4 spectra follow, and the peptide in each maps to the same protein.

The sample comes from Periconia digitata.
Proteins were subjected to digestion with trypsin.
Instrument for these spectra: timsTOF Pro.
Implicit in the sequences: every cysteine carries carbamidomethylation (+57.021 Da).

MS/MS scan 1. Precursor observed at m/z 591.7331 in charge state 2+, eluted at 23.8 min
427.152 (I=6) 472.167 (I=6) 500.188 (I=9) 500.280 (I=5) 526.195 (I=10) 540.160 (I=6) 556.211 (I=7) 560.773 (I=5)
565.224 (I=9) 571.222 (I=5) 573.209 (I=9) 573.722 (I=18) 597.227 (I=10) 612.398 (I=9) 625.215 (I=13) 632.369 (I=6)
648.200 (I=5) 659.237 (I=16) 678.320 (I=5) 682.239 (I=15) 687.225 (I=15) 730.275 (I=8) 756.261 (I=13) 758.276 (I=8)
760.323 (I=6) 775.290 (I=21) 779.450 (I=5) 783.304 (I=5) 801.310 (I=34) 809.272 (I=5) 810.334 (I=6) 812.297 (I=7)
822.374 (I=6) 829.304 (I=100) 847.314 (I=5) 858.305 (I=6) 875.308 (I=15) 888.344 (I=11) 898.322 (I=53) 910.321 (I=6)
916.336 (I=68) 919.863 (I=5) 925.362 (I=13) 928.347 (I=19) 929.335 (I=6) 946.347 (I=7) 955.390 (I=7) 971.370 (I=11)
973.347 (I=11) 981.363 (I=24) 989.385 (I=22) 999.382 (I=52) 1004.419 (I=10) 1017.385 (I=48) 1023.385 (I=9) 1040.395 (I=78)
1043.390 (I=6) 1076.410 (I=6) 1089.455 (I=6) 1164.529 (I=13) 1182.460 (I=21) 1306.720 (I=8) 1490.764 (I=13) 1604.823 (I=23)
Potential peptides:
1. AADDDHGFSTF | 0.99
Assigned peaks:
810.334: y(7)
925.362: y(8)
1040.395: y(9)
556.211: y(10)²⁺
625.215: b(6)
682.239: b(7)
829.304: b(8)
916.336: b(9)
1017.385: b(10)
898.322: b(9)-H2O
999.382: b(10)-H2O
500.188: b(10)-H2O²⁺
801.310: a(8)
888.344: a(9)
989.385: a(10)
1182.460: prec

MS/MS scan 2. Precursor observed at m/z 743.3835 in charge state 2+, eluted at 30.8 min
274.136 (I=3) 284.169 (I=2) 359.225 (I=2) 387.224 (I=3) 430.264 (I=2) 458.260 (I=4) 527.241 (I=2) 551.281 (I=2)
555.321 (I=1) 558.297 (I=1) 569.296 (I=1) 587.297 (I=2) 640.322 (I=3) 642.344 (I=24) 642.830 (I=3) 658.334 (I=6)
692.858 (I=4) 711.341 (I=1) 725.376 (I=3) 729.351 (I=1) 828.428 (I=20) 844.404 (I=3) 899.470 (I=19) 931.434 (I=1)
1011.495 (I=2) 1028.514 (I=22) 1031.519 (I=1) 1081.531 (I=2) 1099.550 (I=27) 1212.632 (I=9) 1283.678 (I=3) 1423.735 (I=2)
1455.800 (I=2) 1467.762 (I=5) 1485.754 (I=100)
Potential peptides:
1. TTAIAEAWSALSHK | 0.99
Assigned peaks:
284.169: y(2)
555.321: y(5)
828.428: y(7)
899.470: y(8)
1028.514: y(9)
1099.550: y(10)
1212.632: y(11)
1283.678: y(12)
642.344: y(12)²⁺
692.858: y(13)²⁺
274.136: b(3)
387.224: b(4)
458.260: b(5)
587.297: b(6)
658.334: b(7)
844.404: b(8)
931.434: b(9)
1011.495: y(9)-NH3
1081.531: y(10)-H2O
569.296: b(6)-H2O
640.322: b(7)-H2O
359.225: a(4)
430.264: a(5)
1485.754: prec

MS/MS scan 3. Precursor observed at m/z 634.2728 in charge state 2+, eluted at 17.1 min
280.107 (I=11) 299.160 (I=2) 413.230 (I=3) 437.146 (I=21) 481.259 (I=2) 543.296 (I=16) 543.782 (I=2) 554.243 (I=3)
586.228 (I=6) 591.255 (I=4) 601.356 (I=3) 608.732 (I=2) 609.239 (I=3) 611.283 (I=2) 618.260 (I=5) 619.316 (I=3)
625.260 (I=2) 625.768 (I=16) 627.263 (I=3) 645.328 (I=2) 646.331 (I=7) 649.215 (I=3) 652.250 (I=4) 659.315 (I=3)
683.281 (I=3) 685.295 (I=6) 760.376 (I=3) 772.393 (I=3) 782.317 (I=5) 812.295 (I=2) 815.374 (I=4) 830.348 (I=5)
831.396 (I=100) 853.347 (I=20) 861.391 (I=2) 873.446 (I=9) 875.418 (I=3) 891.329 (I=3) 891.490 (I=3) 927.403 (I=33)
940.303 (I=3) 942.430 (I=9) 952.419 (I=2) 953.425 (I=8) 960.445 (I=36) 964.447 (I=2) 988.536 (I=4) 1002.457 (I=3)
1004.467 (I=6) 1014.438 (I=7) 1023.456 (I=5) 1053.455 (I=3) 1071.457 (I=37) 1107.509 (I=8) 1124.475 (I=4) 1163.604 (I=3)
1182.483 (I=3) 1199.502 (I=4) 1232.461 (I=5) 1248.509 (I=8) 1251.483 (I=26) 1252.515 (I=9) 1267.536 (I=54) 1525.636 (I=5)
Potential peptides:
1. CFEPDNQMVK | 0.99
Assigned peaks:
619.316: y(5)
831.396: y(7)
960.445: y(8)
1107.509: y(9)
437.146: b(3)
649.215: b(5)
891.329: b(7)
942.430: y(8)-H2O
280.107: a(2)
625.260: prec-H2O²⁺
625.768: prec-NH3²⁺
1267.536: prec
586.228: internal PDNQM
685.295: internal PDNQMV

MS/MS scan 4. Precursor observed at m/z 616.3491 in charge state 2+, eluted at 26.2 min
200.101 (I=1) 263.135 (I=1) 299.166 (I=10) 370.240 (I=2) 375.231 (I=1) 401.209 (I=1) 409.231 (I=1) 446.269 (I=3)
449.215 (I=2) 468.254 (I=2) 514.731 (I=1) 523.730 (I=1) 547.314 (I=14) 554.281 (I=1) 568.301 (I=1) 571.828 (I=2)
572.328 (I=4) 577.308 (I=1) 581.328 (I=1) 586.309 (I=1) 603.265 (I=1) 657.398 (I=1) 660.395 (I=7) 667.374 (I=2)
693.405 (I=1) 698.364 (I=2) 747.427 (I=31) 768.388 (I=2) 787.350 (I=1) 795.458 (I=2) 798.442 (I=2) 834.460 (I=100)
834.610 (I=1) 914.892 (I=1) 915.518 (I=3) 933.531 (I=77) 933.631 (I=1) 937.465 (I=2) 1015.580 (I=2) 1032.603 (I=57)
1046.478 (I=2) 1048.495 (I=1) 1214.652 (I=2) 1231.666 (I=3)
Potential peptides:
1. AQVVSSITASLR | 0.99
Assigned peaks:
375.231: y(3)
446.269: y(4)
547.314: y(5)
660.395: y(6)
747.427: y(7)
834.460: y(8)
933.531: y(9)
1032.603: y(10)
200.101: b(2)
299.166: b(3)
915.518: y(9)-H2O
1015.580: y(10)-NH3
571.828: y(11)-H2O²⁺
554.281: b(6)-H2O
667.374: b(7)-H2O

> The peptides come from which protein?
Tubulin alpha chain (PDIGIT_LOCUS4199, A0A9W4XSH8).

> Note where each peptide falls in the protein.
AADDDHGFSTF (140-150), AQVVSSITASLR (330-341), CFEPDNQMVK (393-402), TTAIAEAWSALSHK (479-492).

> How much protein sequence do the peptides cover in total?
9% coverage, from 47 of 548 residues.